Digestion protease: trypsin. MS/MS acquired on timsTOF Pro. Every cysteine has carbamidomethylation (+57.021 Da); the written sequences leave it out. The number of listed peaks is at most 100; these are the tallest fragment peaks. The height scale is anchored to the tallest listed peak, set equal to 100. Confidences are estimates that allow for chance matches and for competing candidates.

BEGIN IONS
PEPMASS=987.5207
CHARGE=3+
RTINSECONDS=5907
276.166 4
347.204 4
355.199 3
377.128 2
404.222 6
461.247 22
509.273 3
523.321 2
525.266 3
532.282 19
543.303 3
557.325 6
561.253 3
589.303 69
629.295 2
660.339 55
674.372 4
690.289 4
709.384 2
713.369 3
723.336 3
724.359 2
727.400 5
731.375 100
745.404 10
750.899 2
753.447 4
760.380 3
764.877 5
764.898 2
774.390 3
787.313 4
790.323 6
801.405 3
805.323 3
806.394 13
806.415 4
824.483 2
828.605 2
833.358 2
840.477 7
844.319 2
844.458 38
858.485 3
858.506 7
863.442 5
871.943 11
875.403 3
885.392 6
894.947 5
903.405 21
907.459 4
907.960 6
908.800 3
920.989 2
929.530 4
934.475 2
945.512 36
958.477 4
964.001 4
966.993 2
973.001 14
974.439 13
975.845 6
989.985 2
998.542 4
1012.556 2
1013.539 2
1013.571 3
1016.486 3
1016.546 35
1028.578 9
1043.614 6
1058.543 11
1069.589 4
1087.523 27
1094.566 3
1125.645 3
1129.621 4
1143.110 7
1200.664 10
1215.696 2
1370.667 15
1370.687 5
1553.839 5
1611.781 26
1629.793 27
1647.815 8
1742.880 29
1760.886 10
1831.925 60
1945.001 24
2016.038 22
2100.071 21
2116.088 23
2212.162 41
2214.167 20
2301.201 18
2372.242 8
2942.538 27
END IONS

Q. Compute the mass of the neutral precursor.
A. Take the m/z, subtract 1.00728, multiply what remains by 3, and you get 2959.540 Da.

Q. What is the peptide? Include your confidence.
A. {"IASSSDENVAISTLGTTLALATLAAGAGGATR": "99%"}

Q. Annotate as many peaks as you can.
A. 276.17 [y(2) +TR] | 347.20 [y(3) +A] | 404.22 [y(4) +G] | 461.25 [y(5) +G] | 532.28 [y(6) +A] | 589.30 [y(7) +G] | 660.34 [y(8) +A] | 731.38 [y(9) +A] | 844.46 [y(10) +L] | 945.51 [y(11) +T] | 1016.55 [y(12) +A] | 1129.62 [y(13) +L] | 1200.66 [y(14) +A] | 561.25 [b(6)] | 690.29 [b(7) +E] | 903.41 [b(9) +NV] | 974.44 [b(10) +A] | 1087.52 [b(11) +I] | 1647.82 [b(17)] | 1760.89 [b(18) +L] | 1831.93 [b(19) +A] | 1945.00 [b(20) +L] | 2016.04 [b(21) +A] | 2301.20 [b(24) +TLA] | 2372.24 [b(25) +A] | 713.37 [y(9)-18] | 998.54 [y(12)-18] | 787.31 [b(8)-17] | 885.39 [b(9)-18] | 1370.69 [b(14)-18] | 1629.79 [b(17)-18] | 1742.88 [b(18)-18] | 2100.07 [b(22)-17] | 2212.16 [b(23)-18] | 875.40 [a(9)] | 377.13 [int. SSSD]